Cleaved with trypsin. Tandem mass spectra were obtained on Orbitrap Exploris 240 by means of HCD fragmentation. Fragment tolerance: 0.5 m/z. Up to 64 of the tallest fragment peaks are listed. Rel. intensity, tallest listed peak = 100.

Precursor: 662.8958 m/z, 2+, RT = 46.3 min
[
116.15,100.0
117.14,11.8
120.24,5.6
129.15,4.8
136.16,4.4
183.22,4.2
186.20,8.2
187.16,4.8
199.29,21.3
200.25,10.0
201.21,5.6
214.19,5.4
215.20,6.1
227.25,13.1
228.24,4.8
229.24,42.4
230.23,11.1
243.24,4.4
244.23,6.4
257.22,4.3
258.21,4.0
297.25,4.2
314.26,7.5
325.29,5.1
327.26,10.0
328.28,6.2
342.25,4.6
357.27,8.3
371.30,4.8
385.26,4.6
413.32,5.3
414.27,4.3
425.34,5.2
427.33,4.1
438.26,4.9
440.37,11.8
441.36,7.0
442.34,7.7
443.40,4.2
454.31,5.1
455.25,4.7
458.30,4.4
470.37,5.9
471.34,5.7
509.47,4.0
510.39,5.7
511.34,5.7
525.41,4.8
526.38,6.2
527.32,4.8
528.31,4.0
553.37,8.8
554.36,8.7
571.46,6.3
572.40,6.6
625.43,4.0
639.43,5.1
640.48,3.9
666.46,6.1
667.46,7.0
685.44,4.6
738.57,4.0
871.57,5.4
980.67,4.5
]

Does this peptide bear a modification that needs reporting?
No.

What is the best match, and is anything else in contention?
LLSGVTIAQGGVLP - 0.99

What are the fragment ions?
116.15: y1, 199.29: a2, 227.25: b2, 229.24: y2, 314.26: b3, 328.28: y3, 371.30: b4, 385.26: y4, 470.37: b5, 553.37: b6-18 or y6-17, 571.46: b6, 666.46: b7-18, 980.67: b11-17

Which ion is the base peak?
The ion y1 gives the peak at m/z 116.15; it corresponds to the last residue (P), charge 1+.

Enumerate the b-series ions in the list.
b2, b3, b4, b5 and b6.

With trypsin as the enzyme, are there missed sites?
Missed sites: 0.